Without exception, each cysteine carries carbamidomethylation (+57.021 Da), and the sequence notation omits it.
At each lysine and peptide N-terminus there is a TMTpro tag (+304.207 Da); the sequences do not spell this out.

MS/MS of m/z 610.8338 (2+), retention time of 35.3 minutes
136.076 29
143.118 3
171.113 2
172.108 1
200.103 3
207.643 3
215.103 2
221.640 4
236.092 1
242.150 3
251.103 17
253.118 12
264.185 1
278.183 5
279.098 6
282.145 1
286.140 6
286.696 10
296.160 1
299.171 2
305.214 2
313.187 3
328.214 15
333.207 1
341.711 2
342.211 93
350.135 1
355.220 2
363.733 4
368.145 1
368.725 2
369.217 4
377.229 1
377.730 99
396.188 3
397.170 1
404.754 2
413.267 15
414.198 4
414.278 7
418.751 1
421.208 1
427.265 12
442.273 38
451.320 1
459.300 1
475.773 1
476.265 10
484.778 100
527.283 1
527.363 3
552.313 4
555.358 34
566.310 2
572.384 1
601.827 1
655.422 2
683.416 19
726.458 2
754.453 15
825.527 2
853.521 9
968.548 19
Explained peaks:
* 253.118 = y2 +YA
* 368.145 = y3 +D
* 442.273 = b1 +H
* 555.358 = b2 +L
* 683.416 = b3 +Q
* 754.453 = b4 +A
* 377.730 = b4(2+)
* 853.521 = b5 +V
* 427.265 = b5(2+)
* 968.548 = b6 +D
* 484.778 = b6(2+)
* 566.310 = b7(2+) +Y
* 350.135 = y3-18
* 368.725 = b4-18(2+)
* 369.217 = b4-17(2+)
* 418.751 = b5-17(2+)
* 475.773 = b6-18(2+)
* 476.265 = b6-17(2+)
* 414.278 = a1
* 527.363 = a2
* 655.422 = a3
* 726.458 = a4
* 825.527 = a5
* 601.827 = p-18(2+)
* 143.118 = internal-AV-28
* 171.113 = internal-AV
* 172.108 = internal-QA-28
* 200.103 = internal-QA
* 215.103 = internal-VD
* 242.150 = internal-LQ
* 251.103 = internal-DY-28
* 279.098 = internal-DY
* 286.140 = internal-AVD
* 299.171 = internal-QAV
* 313.187 = internal-LQA
* 414.198 = internal-QAVD
* 136.076 = imm Y
* 305.214 = cleaved tag
Match: HLQAVDYA
Conf.: almost certain
Chemical formula: C49[13C]7H86N12[15N]2O16
Calculated monoisotopic mass: 1219.6522 Da
Precursor mass error: +0.7 ppm
Matched intensity: 73%
Bonds covered: 7 of 7
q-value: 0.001
Protein: Synaptic vesicle glycoprotein 2A (Sv2a, Q9JIS5)
Observed mass: 1219.653 Da
Cleavage: one end was not made by the enzyme

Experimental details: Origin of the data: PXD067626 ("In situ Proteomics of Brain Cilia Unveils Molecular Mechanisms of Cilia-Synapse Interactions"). The sample derives from Mus musculus. Recorded for this sample: extract: streptavidin-enriched biotinylated proteins; fraction: fraction 3. The enzyme used for digestion was trypsin. Fragmentation type: HCD.